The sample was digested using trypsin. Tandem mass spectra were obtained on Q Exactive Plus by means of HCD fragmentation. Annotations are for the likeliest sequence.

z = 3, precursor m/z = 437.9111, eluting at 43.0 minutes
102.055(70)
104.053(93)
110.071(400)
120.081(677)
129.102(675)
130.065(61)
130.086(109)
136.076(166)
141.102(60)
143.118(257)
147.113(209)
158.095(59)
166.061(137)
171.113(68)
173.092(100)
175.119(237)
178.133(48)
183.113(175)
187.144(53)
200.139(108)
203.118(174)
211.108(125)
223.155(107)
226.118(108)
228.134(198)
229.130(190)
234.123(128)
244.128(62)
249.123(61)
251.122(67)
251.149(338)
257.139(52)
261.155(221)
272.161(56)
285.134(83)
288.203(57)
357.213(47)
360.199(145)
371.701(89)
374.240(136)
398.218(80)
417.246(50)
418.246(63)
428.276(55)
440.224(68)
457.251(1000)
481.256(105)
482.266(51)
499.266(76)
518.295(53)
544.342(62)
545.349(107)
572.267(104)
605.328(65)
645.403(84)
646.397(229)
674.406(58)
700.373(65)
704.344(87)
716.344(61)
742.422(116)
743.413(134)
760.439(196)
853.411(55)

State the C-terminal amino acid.
Arginine (R)

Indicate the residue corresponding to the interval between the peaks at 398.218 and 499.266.
The gap comes to 101.048. The residue that fits is threonine (T), residue mass 101.048.

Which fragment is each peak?
110.071 is H immonium; 120.081 is F immonium; 158.095 is y1-NH3; 175.119 is y1; 223.155 is a2; 229.130 is y4^2+; 251.149 is b2; 357.213 is int. IKD; 360.199 is y3; 398.218 is b3; 440.224 is y4-NH3; 457.251 is y4; 481.256 is b4-H2O; 499.266 is b4; 700.373 is y6

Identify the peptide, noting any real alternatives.
LHFTIKDPANR, confident, 99%

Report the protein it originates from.
Lysosomal alpha-glucosidase (GAA, P10253), residues 179 to 189.

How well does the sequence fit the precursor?
Computed m/z 437.9104, giving +1.5 ppm error.

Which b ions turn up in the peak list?
b2, b3 and b4.